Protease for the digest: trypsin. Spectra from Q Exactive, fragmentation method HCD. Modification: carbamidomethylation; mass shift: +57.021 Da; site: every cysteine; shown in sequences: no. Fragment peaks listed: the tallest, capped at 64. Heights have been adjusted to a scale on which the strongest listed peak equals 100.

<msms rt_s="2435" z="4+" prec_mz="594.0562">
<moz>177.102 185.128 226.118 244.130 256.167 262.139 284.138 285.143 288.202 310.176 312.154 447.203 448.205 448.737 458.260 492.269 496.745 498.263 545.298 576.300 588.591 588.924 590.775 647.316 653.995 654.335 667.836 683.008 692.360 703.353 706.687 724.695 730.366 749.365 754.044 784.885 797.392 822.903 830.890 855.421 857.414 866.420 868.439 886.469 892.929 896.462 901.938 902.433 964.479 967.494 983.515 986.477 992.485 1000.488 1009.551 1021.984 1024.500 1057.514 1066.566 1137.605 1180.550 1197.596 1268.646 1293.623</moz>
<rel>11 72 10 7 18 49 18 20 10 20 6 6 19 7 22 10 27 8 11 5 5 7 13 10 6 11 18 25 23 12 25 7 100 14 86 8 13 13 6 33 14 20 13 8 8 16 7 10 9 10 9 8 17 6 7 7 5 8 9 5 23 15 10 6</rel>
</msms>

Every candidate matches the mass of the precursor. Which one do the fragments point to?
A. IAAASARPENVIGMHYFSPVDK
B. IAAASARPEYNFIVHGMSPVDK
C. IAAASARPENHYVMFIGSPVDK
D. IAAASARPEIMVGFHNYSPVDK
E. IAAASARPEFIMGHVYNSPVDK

IAAASARPENVIGMHYFSPVDK (A).

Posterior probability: 0.99
Explained peaks: y20+++ 730.366, y21+++ 754.044, b2 185.128, y2 262.139, y7 855.421, y8++ 496.745, y18+++ 683.008, y19+++ 706.687, y10 1180.550, y6 692.360, y4 458.260, b3 256.167, y8 992.485, y10++ 590.775, y5 545.298, y17+++ isotope 654.335, y11++ 647.316, b10-NH3 964.479, y2-H2O 244.130, int. PVD 312.154, y17+++ 653.995, y11 1293.623